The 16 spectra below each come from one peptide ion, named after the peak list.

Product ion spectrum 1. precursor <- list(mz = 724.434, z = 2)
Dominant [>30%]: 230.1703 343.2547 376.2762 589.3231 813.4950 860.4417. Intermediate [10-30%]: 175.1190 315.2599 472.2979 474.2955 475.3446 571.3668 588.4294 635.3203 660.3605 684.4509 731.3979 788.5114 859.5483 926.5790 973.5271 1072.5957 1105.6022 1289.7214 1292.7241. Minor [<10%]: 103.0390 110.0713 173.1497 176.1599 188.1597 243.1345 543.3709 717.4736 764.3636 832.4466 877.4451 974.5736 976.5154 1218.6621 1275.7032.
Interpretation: (+229.16)-LMDAAELVK(+229.16), 99%
Share of listed intensity explained: 67% | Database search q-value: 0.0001
Matched peaks: 230.17 cleaved tag, 243.13 internal EL, 315.26 a1, 343.25 b1, 376.28 y1, 474.30 b2, 475.34 y2, 588.43 y3, 589.32 b3, 660.36 b4, 717.47 y4, 731.40 b5, 788.51 y5, 832.45 a6, 859.55 y6, 860.44 b6, 973.53 b7, 974.57 y7, 1072.60 b8

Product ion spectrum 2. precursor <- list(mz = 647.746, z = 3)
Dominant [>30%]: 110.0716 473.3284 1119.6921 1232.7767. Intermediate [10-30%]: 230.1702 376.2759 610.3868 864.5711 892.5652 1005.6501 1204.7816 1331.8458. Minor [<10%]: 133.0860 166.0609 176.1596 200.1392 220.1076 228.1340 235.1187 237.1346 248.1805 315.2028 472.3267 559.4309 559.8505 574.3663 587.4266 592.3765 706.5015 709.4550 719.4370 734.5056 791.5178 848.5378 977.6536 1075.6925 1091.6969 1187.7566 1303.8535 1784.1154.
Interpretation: (+229.16)-K(+229.16)FGTINIVHPK(+229.16), 99%
Share of listed intensity explained: 91% | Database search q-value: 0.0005
Matched peaks: 110.07 immonium H, 200.14 internal IN-CO, 228.13 internal IN, 230.17 cleaved tag, 235.12 internal HP, 237.13 internal VH, 376.28 y1, 473.33 y2, 559.43 a1, 587.43 b1, 592.38 y3-H2O, 610.39 y3, 706.50 a2, 709.46 y4, 791.52 b3, 864.57 a4, 892.57 b4, 977.65 a5, 1005.65 b5, 1091.70 a6, 1119.69 b6, 1204.78 a7, 1232.78 b7, 1303.85 a8, 1331.85 b8

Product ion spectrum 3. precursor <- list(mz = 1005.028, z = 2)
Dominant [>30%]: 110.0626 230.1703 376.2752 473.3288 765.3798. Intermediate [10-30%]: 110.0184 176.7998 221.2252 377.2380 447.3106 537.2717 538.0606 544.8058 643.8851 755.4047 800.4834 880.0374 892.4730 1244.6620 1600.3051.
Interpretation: (+229.16)-FC(+57.02)LDPAEGENSIAK(+229.16), 90%
Share of listed intensity explained: 56% | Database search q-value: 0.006
Matched peaks: 230.17 cleaved tag, 376.28 y1, 377.24 b1, 447.31 y2, 537.27 b2, 765.38 b4, 1244.66 y10

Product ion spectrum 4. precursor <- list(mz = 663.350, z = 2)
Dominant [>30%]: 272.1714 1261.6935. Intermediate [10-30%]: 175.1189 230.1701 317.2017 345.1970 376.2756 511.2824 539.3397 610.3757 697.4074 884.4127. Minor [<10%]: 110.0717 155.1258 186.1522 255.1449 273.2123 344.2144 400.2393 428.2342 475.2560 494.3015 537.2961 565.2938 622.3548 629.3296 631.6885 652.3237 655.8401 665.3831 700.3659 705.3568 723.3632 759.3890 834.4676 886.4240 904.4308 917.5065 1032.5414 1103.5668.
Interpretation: (+229.16)-DM(+15.99)HSAYK(+229.16), 99%
Share of listed intensity explained: 38% | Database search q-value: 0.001
Matched peaks: 110.07 immonium H, 230.17 cleaved tag, 317.20 a1, 345.20 b1, 376.28 y1, 428.23 b2-CH4SO, 539.34 y2, 565.29 b3-CH4SO, 610.38 y3, 652.32 b4-CH4SO, 697.41 y4, 723.36 b5-CH4SO, 834.47 y5, 886.42 b6-CH4SO, 917.51 y6-CH4SO

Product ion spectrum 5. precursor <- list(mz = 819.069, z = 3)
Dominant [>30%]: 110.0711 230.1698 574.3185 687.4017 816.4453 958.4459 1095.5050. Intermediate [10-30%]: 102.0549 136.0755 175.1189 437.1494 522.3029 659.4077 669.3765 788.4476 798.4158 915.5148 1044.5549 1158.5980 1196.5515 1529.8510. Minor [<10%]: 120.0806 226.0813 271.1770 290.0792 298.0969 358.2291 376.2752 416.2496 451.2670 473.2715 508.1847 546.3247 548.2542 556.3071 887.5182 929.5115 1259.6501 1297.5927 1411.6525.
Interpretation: (+229.16)-WGTIEVENTTHC(+57.02)EFAYLR, 99%
Share of listed intensity explained: 95% | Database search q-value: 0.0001
Matched peaks: 102.05 immonium E, 110.07 immonium H, 120.08 immonium F, 136.08 immonium Y, 175.12 y1, 230.17 cleaved tag, 271.18 y2-NH3, 290.08 internal C(+57.02)E, 298.10 internal HC(+57.02), 416.25 b1, 437.15 internal C(+57.02)EF, 451.27 y3, 473.27 b2, 508.18 internal C(+57.02)EFA, 522.30 y4, 546.32 a3, 548.25 y8++, 556.31 b3-H2O, 574.32 b3, 659.41 a4, 669.38 y5, 687.40 b4, 788.45 a5, 798.42 y6, 816.45 b5, 887.52 a6, 915.51 b6, 958.45 y7, 1044.55 b7, 1095.51 y8, 1158.60 b8, 1196.55 y9, 1259.65 b9, 1297.59 y10, 1411.65 y11

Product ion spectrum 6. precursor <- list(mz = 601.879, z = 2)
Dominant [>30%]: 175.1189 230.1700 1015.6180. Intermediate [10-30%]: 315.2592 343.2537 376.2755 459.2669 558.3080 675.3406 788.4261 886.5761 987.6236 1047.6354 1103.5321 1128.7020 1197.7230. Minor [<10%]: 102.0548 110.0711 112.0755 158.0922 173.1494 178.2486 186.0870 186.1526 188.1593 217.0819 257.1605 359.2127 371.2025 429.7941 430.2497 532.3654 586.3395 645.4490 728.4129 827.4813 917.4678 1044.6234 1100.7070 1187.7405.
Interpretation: (+229.16)-EAQLGVK(+229.16), 90%
Share of listed intensity explained: 33% | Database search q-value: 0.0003
Matched peaks: 102.05 immonium E, 230.17 cleaved tag, 359.21 b1, 376.28 y1, 430.25 b2, 532.37 y3, 558.31 b3, 645.45 y4, 728.41 b5, 827.48 b6

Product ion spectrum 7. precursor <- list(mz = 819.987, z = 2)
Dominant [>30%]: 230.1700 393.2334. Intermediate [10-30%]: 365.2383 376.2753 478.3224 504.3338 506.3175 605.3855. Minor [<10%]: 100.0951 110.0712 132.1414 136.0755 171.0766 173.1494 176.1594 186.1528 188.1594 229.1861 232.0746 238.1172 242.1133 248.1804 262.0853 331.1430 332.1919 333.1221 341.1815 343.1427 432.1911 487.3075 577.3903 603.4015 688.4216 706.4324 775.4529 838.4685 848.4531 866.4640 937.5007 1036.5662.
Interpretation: (+229.16)-YIVTC(+57.02)AVVQK(+229.16), 99%
Share of listed intensity explained: 85% | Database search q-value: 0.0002
Matched peaks: 136.08 immonium Y, 230.17 cleaved tag, 232.07 internal C(+57.02)A, 262.09 internal TC(+57.02), 331.14 internal C(+57.02)AV, 333.12 internal TC(+57.02)A, 365.24 a1, 376.28 y1, 393.23 b1, 432.19 internal VTC(+57.02)A, 478.32 a2, 487.31 y2-NH3, 504.33 y2, 506.32 b2, 577.39 a3, 603.40 y3, 605.39 b3, 688.42 b4-H2O, 706.43 b4, 838.47 a5, 848.45 b5-H2O, 866.46 b5, 937.50 b6, 1036.57 b7

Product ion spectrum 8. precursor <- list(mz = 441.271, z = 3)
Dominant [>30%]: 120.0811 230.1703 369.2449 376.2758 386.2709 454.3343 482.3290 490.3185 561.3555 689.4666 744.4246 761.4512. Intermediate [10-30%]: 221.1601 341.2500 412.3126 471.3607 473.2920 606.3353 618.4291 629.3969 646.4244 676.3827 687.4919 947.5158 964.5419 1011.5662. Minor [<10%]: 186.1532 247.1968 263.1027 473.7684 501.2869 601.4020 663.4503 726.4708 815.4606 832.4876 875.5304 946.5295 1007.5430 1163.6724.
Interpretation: (+229.16)-RLFDANK(+229.16), 99%
Share of listed intensity explained: 69% | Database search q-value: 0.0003
Matched peaks: 120.08 immonium F, 230.17 cleaved tag, 263.10 internal FD, 376.28 y1, 386.27 b1, 471.36 a2, 473.29 y2-NH3, 473.77 b6++, 482.33 b2-NH3, 490.32 y2, 561.36 y3, 618.43 a3, 629.40 b3-NH3, 646.42 b3, 676.38 y4, 744.42 b4-NH3, 761.45 b4, 815.46 b5-NH3, 832.49 b5, 946.53 b6

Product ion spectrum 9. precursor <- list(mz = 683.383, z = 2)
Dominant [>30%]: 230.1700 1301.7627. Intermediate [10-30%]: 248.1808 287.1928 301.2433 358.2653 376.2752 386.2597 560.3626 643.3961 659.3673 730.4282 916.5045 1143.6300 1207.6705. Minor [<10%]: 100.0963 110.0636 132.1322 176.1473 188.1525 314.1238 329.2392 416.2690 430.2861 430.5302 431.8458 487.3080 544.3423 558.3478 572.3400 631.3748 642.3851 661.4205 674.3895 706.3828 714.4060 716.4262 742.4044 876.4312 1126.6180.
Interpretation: (+229.16)-GVWSM(+15.99)PSK(+229.16), 99%
Share of listed intensity explained: 54% | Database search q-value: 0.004
Matched peaks: 230.17 cleaved tag, 287.19 b1, 358.27 a2, 376.28 y1, 386.26 b2, 544.34 a3, 560.36 y3, 572.34 b3, 631.37 a4, 643.40 y4-CH4SO, 659.37 b4, 674.39 precursor-H2O++, 730.43 y5-CH4SO, 742.40 b5-CH4SO, 916.50 y6-CH4SO

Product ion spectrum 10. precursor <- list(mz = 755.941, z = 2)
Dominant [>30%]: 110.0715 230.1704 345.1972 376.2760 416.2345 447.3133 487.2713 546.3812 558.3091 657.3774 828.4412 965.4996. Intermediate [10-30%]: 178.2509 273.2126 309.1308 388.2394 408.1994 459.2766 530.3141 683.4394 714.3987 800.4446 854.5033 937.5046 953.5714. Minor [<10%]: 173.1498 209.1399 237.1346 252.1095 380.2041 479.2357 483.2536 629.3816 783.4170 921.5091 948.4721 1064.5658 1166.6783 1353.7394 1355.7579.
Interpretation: (+229.16)-DAAAVGNHVAK(+229.16), 99%
Share of listed intensity explained: 92% | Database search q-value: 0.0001
Matched peaks: 110.07 immonium H, 209.14 internal HV-CO, 230.17 cleaved tag, 237.13 internal HV, 252.11 internal NH, 309.13 internal GNH, 345.20 b1, 376.28 y1, 388.24 a2, 408.20 internal VGNH, 416.23 b2, 447.31 y2, 459.28 a3, 483.25 b8++, 487.27 b3, 530.31 a4, 546.38 y3, 558.31 b4, 629.38 a5, 657.38 b5, 683.44 y4, 714.40 b6, 800.44 a7, 828.44 b7, 854.50 y6, 937.50 a8, 948.47 b8-NH3, 953.57 y7, 965.50 b8, 1064.57 b9, 1166.68 y10

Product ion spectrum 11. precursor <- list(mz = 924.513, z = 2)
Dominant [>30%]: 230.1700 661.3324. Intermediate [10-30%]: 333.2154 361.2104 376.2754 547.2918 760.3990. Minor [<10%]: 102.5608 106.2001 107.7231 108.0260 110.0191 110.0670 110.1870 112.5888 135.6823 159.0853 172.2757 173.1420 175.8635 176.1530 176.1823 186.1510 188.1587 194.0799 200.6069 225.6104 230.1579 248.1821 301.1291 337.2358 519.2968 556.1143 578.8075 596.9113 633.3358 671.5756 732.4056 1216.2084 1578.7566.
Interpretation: (+229.16)-MWNVVQSNNGIK(+229.16), 90%
Share of listed intensity explained: 64% | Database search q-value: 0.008
Matched peaks: 230.17 cleaved tag, 333.22 a1, 361.21 b1, 376.28 y1, 519.30 a2, 547.29 b2, 633.34 a3, 661.33 b3, 732.41 a4, 760.40 b4

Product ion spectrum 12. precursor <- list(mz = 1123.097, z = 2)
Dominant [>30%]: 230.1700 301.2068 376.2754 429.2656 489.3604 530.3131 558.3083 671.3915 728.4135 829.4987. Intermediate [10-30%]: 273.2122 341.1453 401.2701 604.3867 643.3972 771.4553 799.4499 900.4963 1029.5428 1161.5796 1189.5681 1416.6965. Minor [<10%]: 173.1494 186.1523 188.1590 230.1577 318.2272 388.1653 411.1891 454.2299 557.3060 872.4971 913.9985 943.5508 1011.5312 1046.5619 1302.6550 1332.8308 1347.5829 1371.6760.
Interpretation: (+229.16)-AQELGATEC(+57.02)LNPQDLK(+229.16), 99%
Share of listed intensity explained: 90% | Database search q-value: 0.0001
Matched peaks: 230.17 cleaved tag, 273.21 a1, 301.21 b1, 341.15 internal PQD, 376.28 y1, 388.17 internal C(+57.02)LN, 401.27 a2, 429.27 b2, 454.23 internal PQDL, 489.36 y2, 530.31 a3, 558.31 b3, 604.39 y3, 643.40 a4, 671.39 b4, 728.41 b5, 771.46 a6, 799.45 b6, 829.50 y5, 872.50 a7, 900.50 b7, 1011.53 b8-H2O, 1029.54 b8, 1161.58 a9, 1189.57 b9, 1302.66 b10, 1416.70 b11

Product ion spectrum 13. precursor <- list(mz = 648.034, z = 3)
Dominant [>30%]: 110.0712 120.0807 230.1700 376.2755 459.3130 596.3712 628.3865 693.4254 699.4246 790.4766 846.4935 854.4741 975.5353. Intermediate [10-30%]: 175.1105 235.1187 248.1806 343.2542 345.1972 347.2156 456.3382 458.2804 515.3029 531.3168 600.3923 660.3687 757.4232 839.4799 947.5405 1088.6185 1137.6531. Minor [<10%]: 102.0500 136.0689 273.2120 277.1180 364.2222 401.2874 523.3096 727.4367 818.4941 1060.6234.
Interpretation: (+229.16)-DLGLAFEIPPHM(+15.99)K(+229.16), 99%
Share of listed intensity explained: 85% | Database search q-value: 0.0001
Matched peaks: 110.07 immonium H, 120.08 immonium F, 230.17 cleaved tag, 235.12 internal PH, 277.12 internal FE, 345.20 b1, 376.28 y1, 458.28 b2, 459.31 y2-CH4SO, 515.30 b3, 523.31 y2, 596.37 y3-CH4SO, 600.39 a4, 628.39 b4, 660.37 y3, 693.43 y4-CH4SO, 699.42 b5, 757.42 y4, 790.48 y5-CH4SO, 818.49 a6, 846.49 b6, 854.47 y5, 947.54 a7, 975.54 b7, 1060.62 a8, 1088.62 b8

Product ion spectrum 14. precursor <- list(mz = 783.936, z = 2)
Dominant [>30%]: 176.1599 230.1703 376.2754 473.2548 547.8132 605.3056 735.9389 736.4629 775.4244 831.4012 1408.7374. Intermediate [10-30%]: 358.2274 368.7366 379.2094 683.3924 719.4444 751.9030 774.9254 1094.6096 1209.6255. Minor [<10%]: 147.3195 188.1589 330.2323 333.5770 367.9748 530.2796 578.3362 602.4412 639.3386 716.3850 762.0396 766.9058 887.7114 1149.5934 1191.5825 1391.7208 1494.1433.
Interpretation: (+229.16)-QDGSVDFGRK(+229.16), 99%
Share of listed intensity explained: 62% | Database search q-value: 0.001
Matched peaks: 230.17 cleaved tag, 330.23 a1, 358.23 b1, 376.28 y1, 473.25 b2, 530.28 b3, 547.81 y8++, 716.39 b5, 719.44 y4-NH3, 736.46 y4, 774.93 precursor-H2O++, 775.42 precursor-NH3++, 831.40 b6, 1094.61 y8, 1191.58 b9, 1209.63 y9

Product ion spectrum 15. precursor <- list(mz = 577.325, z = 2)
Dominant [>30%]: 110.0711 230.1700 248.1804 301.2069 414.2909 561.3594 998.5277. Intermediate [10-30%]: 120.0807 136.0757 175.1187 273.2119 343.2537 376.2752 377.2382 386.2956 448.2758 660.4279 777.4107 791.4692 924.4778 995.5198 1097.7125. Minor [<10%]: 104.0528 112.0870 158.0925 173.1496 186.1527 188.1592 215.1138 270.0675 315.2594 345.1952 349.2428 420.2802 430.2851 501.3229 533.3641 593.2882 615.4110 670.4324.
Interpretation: (+229.16)-FAIVMMGR, 99%
Share of listed intensity explained: 40% | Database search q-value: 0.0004
Matched peaks: 104.05 immonium M, 112.09 immonium R-NH3, 120.08 immonium F, 158.09 y1-NH3, 175.12 y1, 215.11 y2-NH3, 230.17 cleaved tag, 349.24 a1, 377.24 b1, 420.28 a2, 448.28 b2, 533.36 a3, 561.36 b3, 593.29 y5, 660.43 b4, 777.41 y7, 791.47 b5

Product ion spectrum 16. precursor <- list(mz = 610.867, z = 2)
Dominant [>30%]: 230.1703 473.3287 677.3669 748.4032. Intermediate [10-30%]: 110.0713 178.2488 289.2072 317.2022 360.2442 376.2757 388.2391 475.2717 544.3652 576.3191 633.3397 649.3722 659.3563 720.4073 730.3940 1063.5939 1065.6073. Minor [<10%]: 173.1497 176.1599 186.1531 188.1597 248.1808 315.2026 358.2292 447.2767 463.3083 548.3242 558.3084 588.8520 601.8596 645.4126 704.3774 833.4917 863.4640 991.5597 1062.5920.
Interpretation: (+229.16)-SASTTAPK(+229.16), 99%
Share of listed intensity explained: 75% | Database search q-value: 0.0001
Matched peaks: 230.17 cleaved tag, 289.21 a1, 317.20 b1, 360.24 a2, 376.28 y1, 388.24 b2, 447.28 a3, 473.33 y2, 475.27 b3, 544.37 y3, 548.32 a4, 558.31 b4-H2O, 576.32 b4, 601.86 precursor-H2O++, 645.41 y4, 649.37 a5, 659.36 b5-H2O, 677.37 b5, 720.41 a6, 730.39 b6-H2O, 748.40 b6, 833.49 y6

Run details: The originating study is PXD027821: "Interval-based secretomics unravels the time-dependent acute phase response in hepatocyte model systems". The sample derives from Homo sapiens. The protease here was trypsin. The data come from Q Exactive.